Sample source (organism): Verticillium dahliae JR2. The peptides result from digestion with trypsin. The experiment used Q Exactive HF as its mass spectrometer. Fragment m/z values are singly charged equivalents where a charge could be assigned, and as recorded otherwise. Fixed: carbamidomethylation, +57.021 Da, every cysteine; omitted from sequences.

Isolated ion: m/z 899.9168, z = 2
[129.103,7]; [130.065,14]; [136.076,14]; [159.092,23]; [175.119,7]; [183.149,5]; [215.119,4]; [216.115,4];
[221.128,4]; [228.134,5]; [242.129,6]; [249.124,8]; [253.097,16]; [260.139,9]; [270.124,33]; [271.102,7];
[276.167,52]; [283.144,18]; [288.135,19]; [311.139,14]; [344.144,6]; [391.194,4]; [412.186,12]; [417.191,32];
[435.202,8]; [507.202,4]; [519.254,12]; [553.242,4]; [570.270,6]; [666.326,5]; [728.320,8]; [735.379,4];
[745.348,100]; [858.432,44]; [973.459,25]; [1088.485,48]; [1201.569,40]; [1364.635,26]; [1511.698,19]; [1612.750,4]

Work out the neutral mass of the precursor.
First m/z − 1.00728, then × 2: 1797.819 Da.

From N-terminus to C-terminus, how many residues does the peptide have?
Peptide length = 14 residues.

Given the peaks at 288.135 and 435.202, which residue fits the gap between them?
The interval measures 147.067 and matches phenylalanine (F), residue mass 147.068.

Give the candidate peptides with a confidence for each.
WTFYLDDIPEQDTR (prob. 99%)

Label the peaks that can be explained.
y1 +R: 175.119
y2 +T: 276.167
y3 +D: 391.194
y4 +Q: 519.254
y6 +PE: 745.348
y7 +I: 858.432
y8 +D: 973.459
y9 +D: 1088.485
y10 +L: 1201.569
y11 +Y: 1364.635
y12 +F: 1511.698
y13 +T: 1612.750
b2 +WT: 288.135
b3 +F: 435.202
y6-NH3: 728.320
b2-H2O: 270.124
b3-H2O: 417.191
a2: 260.139
TF-CO internal: 221.128
TF internal: 249.124
FY-CO internal: 283.144
FY internal: 311.139
LDD internal: 344.144
TFY internal: 412.186
immonium Y: 136.076
immonium W: 159.092